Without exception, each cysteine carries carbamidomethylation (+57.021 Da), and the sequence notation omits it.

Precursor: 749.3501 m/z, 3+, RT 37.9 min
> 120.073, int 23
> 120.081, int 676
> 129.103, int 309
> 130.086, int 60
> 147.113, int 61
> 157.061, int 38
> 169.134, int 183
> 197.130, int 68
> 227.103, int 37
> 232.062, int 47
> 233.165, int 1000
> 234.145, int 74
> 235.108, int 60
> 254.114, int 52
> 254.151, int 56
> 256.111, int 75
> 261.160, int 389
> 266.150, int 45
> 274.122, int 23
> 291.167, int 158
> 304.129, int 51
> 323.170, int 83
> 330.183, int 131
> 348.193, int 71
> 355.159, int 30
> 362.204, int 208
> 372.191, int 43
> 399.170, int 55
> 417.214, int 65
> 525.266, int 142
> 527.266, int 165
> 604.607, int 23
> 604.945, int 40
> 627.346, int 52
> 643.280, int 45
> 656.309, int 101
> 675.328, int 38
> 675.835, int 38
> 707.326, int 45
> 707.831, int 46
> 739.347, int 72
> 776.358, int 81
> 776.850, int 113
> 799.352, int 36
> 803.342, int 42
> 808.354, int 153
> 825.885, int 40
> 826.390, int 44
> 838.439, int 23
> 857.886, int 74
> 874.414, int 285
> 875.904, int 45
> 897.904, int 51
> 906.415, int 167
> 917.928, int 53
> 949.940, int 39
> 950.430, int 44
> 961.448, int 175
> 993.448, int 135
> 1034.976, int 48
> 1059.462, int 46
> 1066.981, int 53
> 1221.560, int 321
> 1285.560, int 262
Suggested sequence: IFSSPVGCKPEQQ(deam)MMYAGSK (prob. 55%); else IFSSPVGCKPEQ(deam)QMMYAGSK (prob. 45%)
Fragment assignments, taking the likeliest candidate:
> 120.073, int 23 "n/a"
> 120.081, int 676 "immonium F"
> 129.103, int 309 "y1-H2O"
> 130.086, int 60 "y1-NH3"
> 147.113, int 61 "y1"
> 157.061, int 38 "n/a"
> 169.134, int 183 "int PV-CO"
> 197.130, int 68 "int PV"
> 227.103, int 37 "int PE"
> 232.062, int 47 "n/a"
> 233.165, int 1000 "a2"
> 234.145, int 74 "y2"
> 235.108, int 60 "int FS"
> 254.114, int 52 "n/a"
> 254.151, int 56 "int PVG"
> 256.111, int 75 "n/a"
> 261.160, int 389 "b2"
> 266.150, int 45 "n/a"
> 274.122, int 23 "n/a"
> 291.167, int 158 "y3"
> 304.129, int 51 "n/a"
> 323.170, int 83 "n/a"
> 330.183, int 131 "b3-H2O"
> 348.193, int 71 "b3"
> 355.159, int 30 "n/a"
> 362.204, int 208 "y4"
> 372.191, int 43 "n/a"
> 399.170, int 55 "n/a"
> 417.214, int 65 "b4-H2O"
> 525.266, int 142 "y5"
> 527.266, int 165 "n/a"
> 604.607, int 23 "n/a"
> 604.945, int 40 "n/a"
> 627.346, int 52 "n/a"
> 643.280, int 45 "n/a"
> 656.309, int 101 "y6"
> 675.328, int 38 "n/a"
> 675.835, int 38 "n/a"
> 707.326, int 45 "n/a"
> 707.831, int 46 "n/a"
> 739.347, int 72 "n/a"
> 776.358, int 81 "n/a"
> 776.850, int 113 "n/a"
> 799.352, int 36 "y14-H2O 2+"
> 803.342, int 42 "n/a"
> 808.354, int 153 "y14 2+"
> 825.885, int 40 "n/a"
> 826.390, int 44 "n/a"
> 838.439, int 23 "n/a"
> 857.886, int 74 "y15 2+"
> 874.414, int 285 "n/a"
> 875.904, int 45 "n/a"
> 897.904, int 51 "y16-NH3 2+"
> 906.415, int 167 "y16 2+"
> 917.928, int 53 "n/a"
> 949.940, int 39 "y17 2+"
> 950.430, int 44 "n/a"
> 961.448, int 175 "n/a"
> 993.448, int 135 "y18 2+"
> 1034.976, int 48 "n/a"
> 1059.462, int 46 "n/a"
> 1066.981, int 53 "y19 2+"
> 1221.560, int 321 "n/a"
> 1285.560, int 262 "n/a"

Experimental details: The sample under study is from Homo sapiens. Spectra were acquired by HCD fragmentation.